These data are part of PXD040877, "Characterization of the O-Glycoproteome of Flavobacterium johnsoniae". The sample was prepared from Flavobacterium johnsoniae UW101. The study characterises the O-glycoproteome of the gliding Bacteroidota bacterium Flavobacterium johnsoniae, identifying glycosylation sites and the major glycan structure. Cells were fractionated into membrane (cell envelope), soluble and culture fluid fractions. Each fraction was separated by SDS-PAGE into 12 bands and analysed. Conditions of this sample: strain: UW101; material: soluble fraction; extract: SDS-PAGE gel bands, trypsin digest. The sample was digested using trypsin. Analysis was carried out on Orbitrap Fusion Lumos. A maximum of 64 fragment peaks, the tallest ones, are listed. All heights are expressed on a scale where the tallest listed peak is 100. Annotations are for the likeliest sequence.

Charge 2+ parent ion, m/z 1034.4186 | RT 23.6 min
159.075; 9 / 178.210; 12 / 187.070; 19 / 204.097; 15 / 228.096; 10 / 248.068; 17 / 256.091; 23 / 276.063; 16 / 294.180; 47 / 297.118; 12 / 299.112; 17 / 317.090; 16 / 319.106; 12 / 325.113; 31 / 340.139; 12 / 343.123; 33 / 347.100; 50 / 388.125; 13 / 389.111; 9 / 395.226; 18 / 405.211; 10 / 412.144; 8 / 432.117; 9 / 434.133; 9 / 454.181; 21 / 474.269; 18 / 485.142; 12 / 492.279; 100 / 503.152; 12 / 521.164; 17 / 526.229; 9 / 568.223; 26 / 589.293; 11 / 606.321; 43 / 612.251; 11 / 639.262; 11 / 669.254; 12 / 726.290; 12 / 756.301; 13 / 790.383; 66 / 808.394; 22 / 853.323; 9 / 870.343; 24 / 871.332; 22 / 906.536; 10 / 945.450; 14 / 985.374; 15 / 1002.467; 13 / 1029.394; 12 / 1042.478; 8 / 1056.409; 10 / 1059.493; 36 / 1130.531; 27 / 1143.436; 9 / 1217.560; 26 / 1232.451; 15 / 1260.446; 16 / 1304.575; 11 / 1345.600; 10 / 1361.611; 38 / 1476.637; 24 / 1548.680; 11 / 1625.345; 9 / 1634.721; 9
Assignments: 294.180 -> y2, 395.226 -> y3, 492.279 -> y4, 606.321 -> y5, 808.394 -> y6, 945.450 -> y7, 1002.467 -> y8, 1059.493 -> y9, 1130.531 -> y10, 1217.560 -> y11, 1361.611 -> y13, 1476.637 -> y14, 1634.721 -> y16, 187.070 -> b2, 347.100 -> b3, 434.133 -> b4, 521.164 -> b5, 1260.446 -> b14, 474.269 -> y4-H2O, 589.293 -> y5-NH3, 790.383 -> y6-H2O, 503.152 -> b5-H2O, 159.075 -> a2, 319.106 -> a3, 1232.451 -> a14, 248.068 -> internal C(+57.02)S, 276.063 -> internal DC(+57.02), 340.139 -> internal HW(+15.99), 454.181 -> internal HW(+15.99)N
Peptide call: ADC(+57.02)SSADGSSAGGHW(+15.99)NPTFK
Estimated probability: 0.90
Formula: C85H122N26O33S; Theoretical neutral mass: 2066.8388 Da; Error: -7.8 ppm; Precursor neutral mass: 2066.823 Da; Residues whose order the peaks leave open: A1-D2, G8-S9, F19-K20